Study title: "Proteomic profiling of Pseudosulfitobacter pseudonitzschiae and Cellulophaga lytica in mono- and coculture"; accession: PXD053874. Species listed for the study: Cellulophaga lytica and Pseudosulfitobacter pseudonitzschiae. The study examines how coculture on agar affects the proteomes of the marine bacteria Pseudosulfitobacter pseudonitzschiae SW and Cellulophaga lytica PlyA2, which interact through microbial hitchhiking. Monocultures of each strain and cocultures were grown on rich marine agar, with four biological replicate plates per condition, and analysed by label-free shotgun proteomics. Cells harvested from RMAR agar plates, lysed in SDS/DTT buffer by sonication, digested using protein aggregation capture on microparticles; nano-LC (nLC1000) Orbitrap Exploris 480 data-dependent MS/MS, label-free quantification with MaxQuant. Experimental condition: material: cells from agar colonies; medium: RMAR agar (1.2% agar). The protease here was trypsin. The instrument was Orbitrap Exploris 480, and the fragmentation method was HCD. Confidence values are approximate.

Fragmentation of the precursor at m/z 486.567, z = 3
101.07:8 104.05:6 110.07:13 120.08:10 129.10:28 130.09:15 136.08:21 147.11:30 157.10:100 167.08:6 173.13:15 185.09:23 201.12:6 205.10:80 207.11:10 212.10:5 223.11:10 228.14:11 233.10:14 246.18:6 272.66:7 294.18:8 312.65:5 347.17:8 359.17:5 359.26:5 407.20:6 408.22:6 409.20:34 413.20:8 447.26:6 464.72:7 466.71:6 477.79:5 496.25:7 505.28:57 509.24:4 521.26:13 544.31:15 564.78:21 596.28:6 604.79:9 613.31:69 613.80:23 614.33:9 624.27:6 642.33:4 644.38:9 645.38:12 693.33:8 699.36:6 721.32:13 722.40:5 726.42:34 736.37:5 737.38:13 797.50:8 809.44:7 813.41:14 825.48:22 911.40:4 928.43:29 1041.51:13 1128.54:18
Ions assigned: 147.11 [y1]; 294.18 [y2]; 408.22 [y3]; 505.28 [y4]; 642.33 [y5]; 699.36 [y6]; 813.41 [y7]; 407.20 [y7^2+]; 928.43 [y8]; 464.72 [y8^2+]; 1041.51 [y9]; 521.26 [y9^2+]; 1128.54 [y10]; 564.78 [y10^2+]; 409.20 [y11^3+]; 233.10 [b2]; 129.10 [y1-H2O]; 130.09 [y1-NH3]; 911.40 [y8-NH3]; 604.79 [y11-NH3^2+]; 205.10 [a2]; 157.10 [internal-PS-CO]; 167.08 [internal-PS-H2O]; 173.13 [internal-SI-CO]; 185.09 [internal-PS]; 201.12 [internal-SI]; 212.10 [internal-PN]; 359.17 [internal-PNF]; 413.20 [internal-PSID]; 104.05 [imm(M)]; 110.07 [imm(H)]; 120.08 [imm(F)]
Top hit: TMPSIDNGHPNFK
Confidence in the match: very high
Alternatives: none found
Mods: none | Chemical formula: C63H96N18O20S | Bond coverage: 11 of 12 | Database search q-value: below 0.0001 | Neutral mass: 1456.679 Da | Stretches of unproven order: T1-M2